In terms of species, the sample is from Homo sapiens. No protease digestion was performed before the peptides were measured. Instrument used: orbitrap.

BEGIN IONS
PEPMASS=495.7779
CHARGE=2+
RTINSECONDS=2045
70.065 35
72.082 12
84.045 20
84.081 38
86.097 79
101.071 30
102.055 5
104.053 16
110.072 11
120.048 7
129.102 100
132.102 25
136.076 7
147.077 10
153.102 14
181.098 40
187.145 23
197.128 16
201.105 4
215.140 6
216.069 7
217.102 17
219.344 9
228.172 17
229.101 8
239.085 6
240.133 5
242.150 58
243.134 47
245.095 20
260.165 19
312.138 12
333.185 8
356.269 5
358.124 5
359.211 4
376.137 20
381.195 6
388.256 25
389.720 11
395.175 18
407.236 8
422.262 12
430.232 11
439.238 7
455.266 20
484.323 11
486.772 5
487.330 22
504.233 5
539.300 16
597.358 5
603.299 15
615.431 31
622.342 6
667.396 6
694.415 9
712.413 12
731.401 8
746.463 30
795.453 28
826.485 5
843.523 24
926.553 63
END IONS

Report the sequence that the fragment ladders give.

A precursor at m/z 495.7779 with charge 2+ means a neutral mass of 989.541 Da.

Reading from the C-terminal end, the y series starts at water plus a proton (19.018):
y1 132.102: +113.084 = L/I
y2 260.165: +128.063 = Q
y3 388.256: +128.091 = K
y4 487.330: +99.074 = V
y5 615.431: +128.101 = K
y6 746.463: +131.032 = M
y7 843.523: +97.060 = P
Delta (MH+ - last y): 147.03 = M(+15.99)

b series from the N-terminal end, starting value H+ (1.007):
b2 245.095: +244.088 = a gap (could be D + E, or M(+15.99) + P, in either order)
b3 376.137: +131.042 = M
b4 504.233: +128.096 = K
b5 603.299: +99.066 = V
b6 731.401: +128.102 = K
The last b ion falls 241.14 short of MH+ minus water, which corresponds to a gap (could be L/I + Q, in either order)

The peptide M[Oxidation]PMKVKQL is the match, with a theoretical mass of 989.540 Da. Note that the steps do not separate L from I.

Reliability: 0.99
What each peak is: y1 132.102, y2 260.165, y3 388.256, y4 487.330, y5 615.431, y6 746.463, y7 843.523, y7²⁺ 422.262, b2 245.095, b3 376.137, b4 504.233, b5 603.299, b6 731.401, b7²⁺ 430.232, y2-H2O 242.150, y2-NH3 243.134, y7-NH3 826.485, b2-CH4SO 181.098, b3-CH4SO 312.138, b3-H2O 358.124, b5-CH4SO 539.300, b6-CH4SO 667.396, b7-CH4SO 795.453, a1 120.048, a2 217.102, precursor-H2O²⁺ 486.772, int. PM-CO 201.105, int. KV 228.172, int. PM 229.101, int. KVK 356.269, int. MKV 359.211, int. KVKQ 484.323, imm P 70.065, imm V 72.082, imm Q-NH3 84.045, imm K-NH3 84.081, imm L/I 86.097, imm Q 101.071, imm M 104.053